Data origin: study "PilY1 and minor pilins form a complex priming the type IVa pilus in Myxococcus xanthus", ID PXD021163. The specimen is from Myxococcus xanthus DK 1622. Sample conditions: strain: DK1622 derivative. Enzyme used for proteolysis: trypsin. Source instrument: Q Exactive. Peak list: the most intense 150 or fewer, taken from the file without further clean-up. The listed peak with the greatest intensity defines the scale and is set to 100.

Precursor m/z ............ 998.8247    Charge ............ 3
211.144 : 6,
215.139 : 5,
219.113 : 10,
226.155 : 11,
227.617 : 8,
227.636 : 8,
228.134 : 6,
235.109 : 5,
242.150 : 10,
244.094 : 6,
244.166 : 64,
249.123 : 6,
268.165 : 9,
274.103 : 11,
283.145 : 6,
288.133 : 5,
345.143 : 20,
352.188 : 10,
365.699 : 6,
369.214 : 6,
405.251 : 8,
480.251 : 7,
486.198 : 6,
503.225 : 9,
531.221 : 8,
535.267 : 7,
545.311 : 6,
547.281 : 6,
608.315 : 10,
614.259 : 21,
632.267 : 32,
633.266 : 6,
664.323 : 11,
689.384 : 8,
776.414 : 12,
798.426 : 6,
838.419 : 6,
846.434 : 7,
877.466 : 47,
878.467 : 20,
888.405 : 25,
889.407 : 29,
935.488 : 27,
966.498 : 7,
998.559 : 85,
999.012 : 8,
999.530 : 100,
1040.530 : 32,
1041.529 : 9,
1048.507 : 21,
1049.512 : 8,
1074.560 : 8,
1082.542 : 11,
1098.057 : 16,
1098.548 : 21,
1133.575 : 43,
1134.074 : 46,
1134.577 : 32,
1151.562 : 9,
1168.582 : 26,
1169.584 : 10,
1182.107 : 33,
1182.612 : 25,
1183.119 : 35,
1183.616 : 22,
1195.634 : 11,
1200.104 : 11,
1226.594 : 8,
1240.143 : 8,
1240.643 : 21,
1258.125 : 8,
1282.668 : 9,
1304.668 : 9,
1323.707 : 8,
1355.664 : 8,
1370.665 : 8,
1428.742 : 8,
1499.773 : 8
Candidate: ASDAWTPPPLSGDSLAFLQYTSGSTSLPK (confidence 90%)
Modified residues: none | Formula: C135H204N32O45 | Calculated mass: 2993.4658 Da | Precursor error: -4.5 ppm | Backbone bonds with an ion: 13 of 28 | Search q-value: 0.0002 | Species: Myxococcus xanthus | Residues the ladder does not order: A1-D3, P8-L15, F17-L18, G23-L27, P28-K29
Explained peaks: 211.14 (int PL), 219.11 (int AF), 226.16 (y2-H2O+), 242.15 (int LQ), 244.17 (y2+), 274.10 (b3+), 288.13 (int WT), 345.14 (b4+), 405.25 (int PPPL), 503.23 (a5+), 531.22 (b5+), 614.26 (b6-H2O+), 632.27 (b6+), 633.27 (b6+ 13C), 689.38 (y7+), 776.41 (y8+), 798.43 (y15-NH3++), 877.47 (y9+), 878.47 (y9+ 13C), 1040.53 (y10+), 1041.53 (y10+ 13C), 1133.58 (y22++), 1134.07 (y22++ 13C), 1134.58 (y22++ 13C2), 1151.56 (y11-NH3+), 1168.58 (y11+), 1169.58 (y11+ 13C), 1182.11 (y23++), 1182.61 (y23++ 13C), 1183.12 (y23++ 13C2), 1183.62 (y23++ 13C3), 1428.74 (y13+), 1499.77 (y14+)